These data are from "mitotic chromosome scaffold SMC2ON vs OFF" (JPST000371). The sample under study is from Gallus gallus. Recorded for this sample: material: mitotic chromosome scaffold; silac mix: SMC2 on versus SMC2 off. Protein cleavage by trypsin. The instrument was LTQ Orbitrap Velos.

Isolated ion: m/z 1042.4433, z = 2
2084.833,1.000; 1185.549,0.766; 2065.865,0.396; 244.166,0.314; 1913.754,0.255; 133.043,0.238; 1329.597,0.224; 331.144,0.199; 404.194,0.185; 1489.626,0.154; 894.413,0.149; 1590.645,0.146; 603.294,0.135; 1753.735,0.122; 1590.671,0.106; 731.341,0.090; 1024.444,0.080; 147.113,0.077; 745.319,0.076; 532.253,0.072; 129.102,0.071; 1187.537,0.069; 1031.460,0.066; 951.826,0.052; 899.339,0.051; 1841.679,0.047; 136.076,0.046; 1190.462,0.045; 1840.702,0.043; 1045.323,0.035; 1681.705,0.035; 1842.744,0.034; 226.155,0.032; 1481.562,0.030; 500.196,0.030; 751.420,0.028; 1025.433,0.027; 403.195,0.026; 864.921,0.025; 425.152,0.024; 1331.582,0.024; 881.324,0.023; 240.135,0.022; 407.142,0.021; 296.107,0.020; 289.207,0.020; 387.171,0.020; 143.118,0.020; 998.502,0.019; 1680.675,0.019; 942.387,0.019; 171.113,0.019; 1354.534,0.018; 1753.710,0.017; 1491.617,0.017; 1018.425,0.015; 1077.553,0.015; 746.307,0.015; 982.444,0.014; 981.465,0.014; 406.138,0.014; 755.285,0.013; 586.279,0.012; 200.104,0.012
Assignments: 129.102 -> y1-H2O, 133.043 -> imm(C(cam)), 136.076 -> imm(Y), 143.118 -> a2, 147.113 -> y1, 171.113 -> b2, 200.104 -> int. QA, 226.155 -> y2-H2O, 244.166 -> y2, 331.144 -> b3, 387.171 -> y3-NH3, 404.194 -> y3, 406.138 -> int. TC(+57.02)GS, 532.253 -> y4, 603.294 -> y5, 731.341 -> y6, 745.319 -> y13^2+, 755.285 -> b6, 881.324 -> b8-H2O, 894.413 -> y7, 899.339 -> b8, 1031.460 -> y8, 1185.549 -> y10, 1190.462 -> b11, 1329.597 -> y12, 1489.626 -> y13, 1590.671 -> y14, 1680.675 -> b15, 1753.735 -> y15, 1840.702 -> b16, 1913.754 -> y16
Best match: GLC(+57.02)YTC(+57.02)GSPGHYQAQC(+57.02)PK - high, 99%
Modifications: carbamidomethylation on C3, carbamidomethylation on C6 and carbamidomethylation on C16
Chemical formula: C87H130N26O28S3
Calculated mass: 2082.8710 Da
Precursor mass error: +0.5 ppm
Intensity explained: 61%
Backbone bonds with an ion: 14 of 17
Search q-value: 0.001
Residues the ladder does not order: G1-L2, G7-S8, P9-G10